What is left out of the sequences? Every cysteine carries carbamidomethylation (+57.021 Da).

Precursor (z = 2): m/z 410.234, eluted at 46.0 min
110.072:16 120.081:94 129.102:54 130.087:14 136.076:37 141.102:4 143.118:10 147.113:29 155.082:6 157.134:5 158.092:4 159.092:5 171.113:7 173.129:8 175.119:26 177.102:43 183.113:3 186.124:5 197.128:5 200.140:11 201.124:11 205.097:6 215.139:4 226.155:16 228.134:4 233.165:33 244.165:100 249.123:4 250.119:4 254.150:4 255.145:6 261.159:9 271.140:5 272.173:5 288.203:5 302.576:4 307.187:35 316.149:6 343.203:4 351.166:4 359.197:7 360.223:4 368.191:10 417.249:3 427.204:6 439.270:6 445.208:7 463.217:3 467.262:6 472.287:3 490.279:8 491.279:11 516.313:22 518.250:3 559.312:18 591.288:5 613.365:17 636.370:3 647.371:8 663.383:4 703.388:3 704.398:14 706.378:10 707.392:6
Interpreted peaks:
- 147.113: y1 +K
- 244.165: y2 +P
- 559.312: y5 +TVD
- 706.378: y6 +F
- 261.159: b2 +LF
- 129.102: y1-H2O
- 130.087: y1-NH3
- 226.155: y2-H2O
- 233.165: a2
- 316.149: int TVD
- 463.217: int FTVD
- 120.081: imm(F)
Matches:
1. LFTVDPK - very high, 98%
Mods: none
Chemical formula: C39H62N8O11
Matched intensity: 46%
Bond coverage: 4 of 6
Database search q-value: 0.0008
Source protein: Lsm14-like N-terminal domain-containing protein (GEV33_009225, A0A8J6HG69)
Location: 406-412
Observed mass: 818.453 Da
Order not shown by the fragments: T3-D5

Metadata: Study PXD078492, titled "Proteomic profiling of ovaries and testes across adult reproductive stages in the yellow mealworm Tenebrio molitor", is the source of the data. The sample analysed here came from Tenebrio molitor. Conditions of this sample: material: ovary; time: 1 days post-eclosion. Proteolysis: trypsin. Instrument used: Q Exactive HF. Fragmentation used: HCD.